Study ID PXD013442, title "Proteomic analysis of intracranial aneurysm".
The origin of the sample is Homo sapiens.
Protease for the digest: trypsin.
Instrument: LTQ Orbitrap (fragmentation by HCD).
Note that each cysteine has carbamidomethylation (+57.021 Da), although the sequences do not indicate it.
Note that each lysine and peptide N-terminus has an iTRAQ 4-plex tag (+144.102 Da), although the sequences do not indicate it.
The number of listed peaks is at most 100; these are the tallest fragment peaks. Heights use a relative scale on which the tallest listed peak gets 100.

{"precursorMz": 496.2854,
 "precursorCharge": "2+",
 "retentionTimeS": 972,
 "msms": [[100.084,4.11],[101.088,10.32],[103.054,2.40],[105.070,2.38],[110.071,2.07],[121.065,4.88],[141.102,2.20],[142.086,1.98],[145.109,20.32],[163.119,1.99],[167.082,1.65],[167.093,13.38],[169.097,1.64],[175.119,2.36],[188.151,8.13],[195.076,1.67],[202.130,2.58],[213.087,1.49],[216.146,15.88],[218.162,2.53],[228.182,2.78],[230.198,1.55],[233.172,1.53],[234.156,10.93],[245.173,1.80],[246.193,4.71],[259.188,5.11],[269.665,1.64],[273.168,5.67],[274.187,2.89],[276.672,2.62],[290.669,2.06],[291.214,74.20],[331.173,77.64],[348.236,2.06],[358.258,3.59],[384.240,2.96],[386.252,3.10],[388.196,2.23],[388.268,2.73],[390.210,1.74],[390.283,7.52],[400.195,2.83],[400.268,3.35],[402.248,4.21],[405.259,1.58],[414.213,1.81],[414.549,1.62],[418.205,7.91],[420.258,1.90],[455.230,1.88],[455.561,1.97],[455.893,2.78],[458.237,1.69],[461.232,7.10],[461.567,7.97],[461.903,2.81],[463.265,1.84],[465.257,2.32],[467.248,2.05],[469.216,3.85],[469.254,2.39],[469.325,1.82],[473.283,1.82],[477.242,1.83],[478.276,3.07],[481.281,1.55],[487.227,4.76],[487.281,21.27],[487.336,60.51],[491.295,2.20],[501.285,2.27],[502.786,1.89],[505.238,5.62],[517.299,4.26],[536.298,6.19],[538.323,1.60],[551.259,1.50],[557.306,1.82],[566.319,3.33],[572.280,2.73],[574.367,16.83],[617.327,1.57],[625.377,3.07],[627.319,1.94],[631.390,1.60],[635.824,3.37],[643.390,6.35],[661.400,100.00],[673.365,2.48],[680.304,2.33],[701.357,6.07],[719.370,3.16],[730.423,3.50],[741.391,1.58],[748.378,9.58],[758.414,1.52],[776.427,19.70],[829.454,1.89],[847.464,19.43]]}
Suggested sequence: ADSSPVK 99%
Modified residues: only the fixed ones; Elemental formula: C37[13C]6H74N10[15N]2O14; Precursor error: -2.7 ppm; Explained intensity: 65%; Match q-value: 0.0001; Measured neutral mass: 990.556 Da
Peak identities: [(291.214, "y1"), (390.283, "y2"), (487.336, "y3"), (574.367, "y4"), (661.400, "y5"), (776.427, "y6"), (216.146, "b1"), (331.173, "b2"), (418.205, "b3"), (505.238, "b4"), (701.357, "b6"), (274.187, "y1-NH3"), (469.325, "y3-H2O"), (643.390, "y5-H2O"), (758.414, "y6-H2O"), (400.195, "b3-H2O"), (487.227, "b4-H2O"), (188.151, "a1"), (390.210, "a3"), (477.242, "a4"), (673.365, "a6"), (487.281, "p-H2O++"), (145.109, "tag ion")]